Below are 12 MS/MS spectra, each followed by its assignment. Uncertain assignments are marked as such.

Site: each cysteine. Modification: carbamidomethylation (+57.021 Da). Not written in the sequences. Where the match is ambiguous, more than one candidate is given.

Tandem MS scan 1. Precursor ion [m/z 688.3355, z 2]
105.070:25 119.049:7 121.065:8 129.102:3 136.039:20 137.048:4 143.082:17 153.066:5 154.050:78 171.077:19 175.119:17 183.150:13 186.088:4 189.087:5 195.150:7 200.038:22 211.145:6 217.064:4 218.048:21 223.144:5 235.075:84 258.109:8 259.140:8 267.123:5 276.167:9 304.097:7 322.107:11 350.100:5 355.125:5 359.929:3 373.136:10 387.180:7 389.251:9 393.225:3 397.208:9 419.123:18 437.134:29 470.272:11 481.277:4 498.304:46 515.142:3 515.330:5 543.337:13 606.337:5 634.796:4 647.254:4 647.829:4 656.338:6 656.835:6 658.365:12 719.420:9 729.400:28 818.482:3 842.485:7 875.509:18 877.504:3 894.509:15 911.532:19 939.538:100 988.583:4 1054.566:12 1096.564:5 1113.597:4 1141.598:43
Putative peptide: no peptide assigned

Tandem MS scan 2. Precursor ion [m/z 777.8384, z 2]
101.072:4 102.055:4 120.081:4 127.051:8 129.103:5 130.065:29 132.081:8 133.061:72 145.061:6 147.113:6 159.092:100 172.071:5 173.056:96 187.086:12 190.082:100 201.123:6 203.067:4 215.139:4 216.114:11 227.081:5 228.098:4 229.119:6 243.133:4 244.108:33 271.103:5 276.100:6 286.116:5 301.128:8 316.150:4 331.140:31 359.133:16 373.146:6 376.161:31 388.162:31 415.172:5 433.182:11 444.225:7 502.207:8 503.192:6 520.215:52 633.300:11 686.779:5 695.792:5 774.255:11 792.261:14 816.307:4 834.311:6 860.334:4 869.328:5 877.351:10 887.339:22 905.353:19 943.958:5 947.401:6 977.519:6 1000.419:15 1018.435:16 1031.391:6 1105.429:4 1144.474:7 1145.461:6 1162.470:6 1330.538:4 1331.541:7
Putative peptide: unassigned

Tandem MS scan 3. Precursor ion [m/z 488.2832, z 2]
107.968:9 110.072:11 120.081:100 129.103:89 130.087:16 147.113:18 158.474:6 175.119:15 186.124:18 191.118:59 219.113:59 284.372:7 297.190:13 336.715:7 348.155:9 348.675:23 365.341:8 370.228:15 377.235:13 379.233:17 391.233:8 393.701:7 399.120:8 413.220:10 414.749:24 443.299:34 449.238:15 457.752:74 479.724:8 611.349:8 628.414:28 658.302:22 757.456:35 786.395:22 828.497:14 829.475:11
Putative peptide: FAEGKPAKK
Certainty: 75%
Not ruled out: nothing close
What each peak is:
107.968 9 ?
110.072 11 ?
120.081 100 imm. F
129.103 89 y(1)-H2O
130.087 16 y(1)-NH3
147.113 18 y(1)
158.474 6 ?
175.119 15 ?
186.124 18 GK internal
191.118 59 a(2)
219.113 59 b(2)
284.372 7 ?
297.190 13 KPA internal
336.715 7 ?
348.155 9 b(3)
348.675 23 ?
365.341 8 ?
370.228 15 y(7)-H2O(2+)
377.235 13 ?
379.233 17 y(7)(2+)
391.233 8 ?
393.701 7 ?
399.120 8 ?
413.220 10 ?
414.749 24 y(8)(2+)
443.299 34 y(4)
449.238 15 ?
457.752 74 ?
479.724 8 ?
611.349 8 ?
628.414 28 y(6)
658.302 22 ?
757.456 35 y(7)
786.395 22 ?
828.497 14 y(8)
829.475 11 ?

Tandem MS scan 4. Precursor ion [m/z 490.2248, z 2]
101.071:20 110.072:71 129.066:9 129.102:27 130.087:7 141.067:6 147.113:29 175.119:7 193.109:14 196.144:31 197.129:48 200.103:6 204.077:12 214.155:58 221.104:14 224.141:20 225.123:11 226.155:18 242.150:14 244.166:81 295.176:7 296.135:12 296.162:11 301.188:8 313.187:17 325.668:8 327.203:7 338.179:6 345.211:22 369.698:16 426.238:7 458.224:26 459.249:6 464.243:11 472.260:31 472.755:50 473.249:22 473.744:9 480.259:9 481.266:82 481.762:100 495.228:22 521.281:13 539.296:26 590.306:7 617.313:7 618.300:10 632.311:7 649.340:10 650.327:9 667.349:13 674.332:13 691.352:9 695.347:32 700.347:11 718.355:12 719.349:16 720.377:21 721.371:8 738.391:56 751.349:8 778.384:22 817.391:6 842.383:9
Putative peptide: HM[Oxidation]SAAQYR
Certainty: 55%
Not ruled out: nothing close
What each peak is:
101.071 20 imm. Q
110.072 71 imm. H
129.066 9 ?
129.102 27 ?
130.087 7 ?
141.067 6 ?
147.113 29 ?
175.119 7 y(1)
193.109 14 ?
196.144 31 ?
197.129 48 ?
200.103 6 ?
204.077 12 ?
214.155 58 ?
221.104 14 b(2)-CH4SO
224.141 20 ?
225.123 11 ?
226.155 18 ?
242.150 14 ?
244.166 81 ?
295.176 7 ?
296.135 12 ?
296.162 11 ?
301.188 8 ?
313.187 17 ?
325.668 8 ?
327.203 7 ?
338.179 6 y(2)
345.211 22 ?
369.698 16 ?
426.238 7 ?
458.224 26 parent-CH4SO(2+)
459.249 6 ?
464.243 11 ?
472.260 31 ?
472.755 50 ?
473.249 22 ?
473.744 9 ?
480.259 9 ?
481.266 82 ?
481.762 100 ?
495.228 22 ?
521.281 13 ?
539.296 26 ?
590.306 7 ?
617.313 7 ?
618.300 10 ?
632.311 7 ?
649.340 10 ?
650.327 9 ?
667.349 13 ?
674.332 13 ?
691.352 9 ?
695.347 32 y(6)
700.347 11 ?
718.355 12 ?
719.349 16 ?
720.377 21 ?
721.371 8 ?
738.391 56 ?
751.349 8 ?
778.384 22 y(7)-CH4SO
817.391 6 ?
842.383 9 y(7)

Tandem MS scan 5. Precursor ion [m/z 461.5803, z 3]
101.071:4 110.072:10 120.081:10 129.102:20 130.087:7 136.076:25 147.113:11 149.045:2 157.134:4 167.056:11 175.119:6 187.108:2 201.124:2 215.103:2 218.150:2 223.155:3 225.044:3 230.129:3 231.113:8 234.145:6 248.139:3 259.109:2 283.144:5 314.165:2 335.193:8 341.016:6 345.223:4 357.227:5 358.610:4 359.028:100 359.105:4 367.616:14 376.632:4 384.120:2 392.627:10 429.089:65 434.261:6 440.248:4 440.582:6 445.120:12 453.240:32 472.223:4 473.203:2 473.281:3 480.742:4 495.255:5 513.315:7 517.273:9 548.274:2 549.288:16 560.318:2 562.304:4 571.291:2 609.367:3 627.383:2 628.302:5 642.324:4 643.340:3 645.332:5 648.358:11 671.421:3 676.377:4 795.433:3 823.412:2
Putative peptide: RVTVGYM[Oxidation]HYLK
Certainty: 75%
Not ruled out: nothing close
What each peak is:
101.071 4 ?
110.072 10 imm. H
120.081 10 b(2)-NH3(2+)
129.102 20 y(1)-H2O
130.087 7 y(1)-NH3
136.076 25 imm. Y
147.113 11 y(1)
149.045 2 ?
157.134 4 ?
167.056 11 ?
175.119 6 ?
187.108 2 ?
201.124 2 ?
215.103 2 ?
218.150 2 ?
223.155 3 ?
225.044 3 ?
230.129 3 ?
231.113 8 ?
234.145 6 ?
248.139 3 ?
259.109 2 ?
283.144 5 ?
314.165 2 ?
335.193 8 ?
341.016 6 ?
345.223 4 ?
357.227 5 b(3)
358.610 4 ?
359.028 100 ?
359.105 4 ?
367.616 14 ?
376.632 4 ?
384.120 2 ?
392.627 10 ?
429.089 65 ?
434.261 6 ?
440.248 4 parent-CH4SO(3+)
440.582 6 parent-CH4SO(3+) 13C
445.120 12 ?
453.240 32 ?
472.223 4 b(8)-NH3(2+)
473.203 2 ?
473.281 3 ?
480.742 4 b(8)(2+)
495.255 5 ?
513.315 7 b(5)
517.273 9 ?
548.274 2 ?
549.288 16 ?
560.318 2 y(4)
562.304 4 ?
571.291 2 ?
609.367 3 ?
627.383 2 ?
628.302 5 ?
642.324 4 ?
643.340 3 ?
645.332 5 ?
648.358 11 ?
671.421 3 ?
676.377 4 b(6)
795.433 3 ?
823.412 2 b(7)

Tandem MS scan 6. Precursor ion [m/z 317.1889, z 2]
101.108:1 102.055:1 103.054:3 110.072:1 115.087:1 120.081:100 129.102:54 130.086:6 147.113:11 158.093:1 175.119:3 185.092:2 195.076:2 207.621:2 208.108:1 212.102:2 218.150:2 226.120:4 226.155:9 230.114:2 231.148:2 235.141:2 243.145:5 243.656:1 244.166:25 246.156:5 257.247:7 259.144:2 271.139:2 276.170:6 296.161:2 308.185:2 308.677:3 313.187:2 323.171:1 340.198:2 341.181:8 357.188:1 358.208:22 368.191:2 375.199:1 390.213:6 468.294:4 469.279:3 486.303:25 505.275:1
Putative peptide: unknown

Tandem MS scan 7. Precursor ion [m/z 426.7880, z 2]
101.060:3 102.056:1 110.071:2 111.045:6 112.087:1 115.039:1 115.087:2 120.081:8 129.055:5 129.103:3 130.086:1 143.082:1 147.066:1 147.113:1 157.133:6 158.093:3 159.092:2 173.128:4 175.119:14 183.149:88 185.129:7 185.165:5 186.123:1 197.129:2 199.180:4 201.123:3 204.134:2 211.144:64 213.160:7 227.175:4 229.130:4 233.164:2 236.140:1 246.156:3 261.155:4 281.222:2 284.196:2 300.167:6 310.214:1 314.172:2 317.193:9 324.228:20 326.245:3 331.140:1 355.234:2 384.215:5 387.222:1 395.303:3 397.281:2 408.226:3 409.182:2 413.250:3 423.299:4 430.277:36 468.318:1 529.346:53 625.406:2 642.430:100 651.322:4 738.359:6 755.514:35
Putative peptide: no peptide assigned

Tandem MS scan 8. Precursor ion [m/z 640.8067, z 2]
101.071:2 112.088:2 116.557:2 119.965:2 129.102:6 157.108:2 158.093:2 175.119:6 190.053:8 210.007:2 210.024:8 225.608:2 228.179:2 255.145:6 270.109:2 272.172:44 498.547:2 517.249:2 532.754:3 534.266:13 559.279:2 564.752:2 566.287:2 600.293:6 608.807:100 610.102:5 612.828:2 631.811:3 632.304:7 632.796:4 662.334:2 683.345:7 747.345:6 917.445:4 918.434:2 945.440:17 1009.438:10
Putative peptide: RVYDQM[Oxidation]AEPR
Certainty: 90%
Not ruled out: nothing close
What each peak is:
101.071 2 imm. Q
112.088 2 imm. R-NH3
116.557 2 ?
119.965 2 ?
129.102 6 ?
157.108 2 y(1)-H2O
158.093 2 y(1)-NH3
175.119 6 y(1)
190.053 8 ?
210.007 2 ?
210.024 8 ?
225.608 2 ?
228.179 2 a(2)
255.145 6 y(2)-NH3
270.109 2 ?
272.172 44 y(2)
498.547 2 ?
517.249 2 ?
532.754 3 ?
534.266 13 b(4)
559.279 2 ?
564.752 2 ?
566.287 2 ?
600.293 6 ?
608.807 100 parent-CH4SO(2+)
610.102 5 ?
612.828 2 ?
631.811 3 ?
632.304 7 ?
632.796 4 ?
662.334 2 ?
683.345 7 y(6)-CH4SO
747.345 6 y(6)
917.445 4 ?
918.434 2 ?
945.440 17 b(8)-CH4SO
1009.438 10 b(8)

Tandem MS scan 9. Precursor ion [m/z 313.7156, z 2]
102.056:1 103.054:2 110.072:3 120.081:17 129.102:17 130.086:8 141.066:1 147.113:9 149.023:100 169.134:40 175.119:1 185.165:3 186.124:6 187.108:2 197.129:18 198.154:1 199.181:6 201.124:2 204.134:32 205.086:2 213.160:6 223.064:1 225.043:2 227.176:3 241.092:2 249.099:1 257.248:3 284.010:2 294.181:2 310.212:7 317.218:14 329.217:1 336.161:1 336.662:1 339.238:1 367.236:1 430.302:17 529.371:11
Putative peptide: unidentified

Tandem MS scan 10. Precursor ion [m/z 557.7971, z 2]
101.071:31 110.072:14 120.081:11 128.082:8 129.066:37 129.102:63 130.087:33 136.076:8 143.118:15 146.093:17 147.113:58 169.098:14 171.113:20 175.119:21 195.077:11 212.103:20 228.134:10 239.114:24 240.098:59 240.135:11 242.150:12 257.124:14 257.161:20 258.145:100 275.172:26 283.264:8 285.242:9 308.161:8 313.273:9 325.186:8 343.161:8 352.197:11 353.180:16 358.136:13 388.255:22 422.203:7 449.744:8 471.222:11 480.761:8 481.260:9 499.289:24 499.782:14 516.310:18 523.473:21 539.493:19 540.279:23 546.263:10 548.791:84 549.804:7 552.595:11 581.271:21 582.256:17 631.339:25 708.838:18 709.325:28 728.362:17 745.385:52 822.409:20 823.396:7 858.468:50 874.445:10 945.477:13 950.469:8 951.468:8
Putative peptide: QQLNDQLQK
Certainty: 99%
Not ruled out: nothing close
What each peak is:
101.071 31 a(1)
110.072 14 ?
120.081 11 ?
128.082 8 ?
129.066 37 ?
129.102 63 y(1)-H2O
130.087 33 y(1)-NH3
136.076 8 ?
143.118 15 ?
146.093 17 ?
147.113 58 y(1)
169.098 14 ?
171.113 20 ?
175.119 21 ?
195.077 11 ?
212.103 20 ?
228.134 10 LN internal
239.114 24 b(2)-H2O
240.098 59 b(2)-NH3
240.135 11 ?
242.150 12 QL internal
257.124 14 b(2)
257.161 20 y(2)-H2O
258.145 100 y(2)-NH3
275.172 26 y(2)
283.264 8 ?
285.242 9 ?
308.161 8 ?
313.273 9 ?
325.186 8 ?
343.161 8 LND internal
352.197 11 b(3)-H2O
353.180 16 b(3)-NH3
358.136 13 NDQ internal
388.255 22 y(3)
422.203 7 ?
449.744 8 ?
471.222 11 QLND internal
480.761 8 ?
481.260 9 ?
499.289 24 y(4)-NH3
499.782 14 ?
516.310 18 y(4)
523.473 21 ?
539.493 19 ?
540.279 23 ?
546.263 10 ?
548.791 84 parent-H2O(2+)
549.804 7 ?
552.595 11 ?
581.271 21 b(5)-H2O
582.256 17 b(5)-NH3
631.339 25 y(5)
708.838 18 ?
709.325 28 b(6)-H2O
728.362 17 y(6)-NH3
745.385 52 y(6)
822.409 20 b(7)-H2O
823.396 7 b(7)-NH3
858.468 50 y(7)
874.445 10 ?
945.477 13 ?
950.469 8 b(8)-H2O
951.468 8 b(8)-H2O 13C

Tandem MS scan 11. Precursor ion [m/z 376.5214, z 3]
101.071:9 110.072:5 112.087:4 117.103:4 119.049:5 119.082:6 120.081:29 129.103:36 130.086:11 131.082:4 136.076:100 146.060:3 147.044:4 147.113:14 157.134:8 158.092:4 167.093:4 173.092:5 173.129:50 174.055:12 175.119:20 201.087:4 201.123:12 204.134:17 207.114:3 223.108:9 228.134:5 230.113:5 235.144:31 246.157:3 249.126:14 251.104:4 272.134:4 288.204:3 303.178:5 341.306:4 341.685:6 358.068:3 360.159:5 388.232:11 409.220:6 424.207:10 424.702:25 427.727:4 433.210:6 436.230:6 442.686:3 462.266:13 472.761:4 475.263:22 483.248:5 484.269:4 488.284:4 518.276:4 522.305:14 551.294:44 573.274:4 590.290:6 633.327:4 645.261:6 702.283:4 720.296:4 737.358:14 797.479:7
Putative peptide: YVQFDRDGK
Certainty: 98%
Not ruled out: nothing close
What each peak is:
101.071 9 imm. Q
110.072 5 ?
112.087 4 imm. R-NH3
117.103 4 ?
119.049 5 ?
119.082 6 ?
120.081 29 imm. F
129.103 36 y(1)-H2O
130.086 11 y(1)-NH3
131.082 4 ?
136.076 100 imm. Y
146.060 3 ?
147.044 4 ?
147.113 14 y(1)
157.134 8 ?
158.092 4 ?
167.093 4 ?
173.092 5 ?
173.129 50 ?
174.055 12 ?
175.119 20 ?
201.087 4 ?
201.123 12 ?
204.134 17 y(2)
207.114 3 ?
223.108 9 ?
228.134 5 VQ internal
230.113 5 ?
235.144 31 a(2)
246.157 3 ?
249.126 14 ?
251.104 4 ?
272.134 4 DR internal
288.204 3 ?
303.178 5 ?
341.306 4 ?
341.685 6 ?
358.068 3 ?
360.159 5 ?
388.232 11 ?
409.220 6 ?
424.207 10 y(7)-H2O(2+)
424.702 25 y(7)-NH3(2+)
427.727 4 ?
433.210 6 y(7)(2+)
436.230 6 ?
442.686 3 ?
462.266 13 ?
472.761 4 ?
475.263 22 y(4)
483.248 5 ?
484.269 4 ?
488.284 4 ?
518.276 4 ?
522.305 14 ?
551.294 44 ?
573.274 4 ?
590.290 6 y(5)
633.327 4 ?
645.261 6 ?
702.283 4 ?
720.296 4 ?
737.358 14 y(6)
797.479 7 ?

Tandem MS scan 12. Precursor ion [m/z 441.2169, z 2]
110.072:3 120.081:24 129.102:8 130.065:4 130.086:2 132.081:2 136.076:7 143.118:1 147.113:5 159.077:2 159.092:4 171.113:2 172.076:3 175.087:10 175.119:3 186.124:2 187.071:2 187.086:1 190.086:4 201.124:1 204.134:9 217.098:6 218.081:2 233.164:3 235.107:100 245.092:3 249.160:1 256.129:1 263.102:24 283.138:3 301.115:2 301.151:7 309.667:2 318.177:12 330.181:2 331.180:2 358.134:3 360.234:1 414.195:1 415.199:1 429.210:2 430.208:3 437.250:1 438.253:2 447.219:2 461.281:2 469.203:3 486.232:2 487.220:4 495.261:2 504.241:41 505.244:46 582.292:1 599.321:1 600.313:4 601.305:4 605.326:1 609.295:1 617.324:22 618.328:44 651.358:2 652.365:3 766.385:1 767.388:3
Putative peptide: unassigned

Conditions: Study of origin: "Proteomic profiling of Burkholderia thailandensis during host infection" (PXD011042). Species listed for the study: Homo sapiens and Burkholderia thailandensis. Proteins were subjected to digestion with trypsin. The data come from Q Exactive.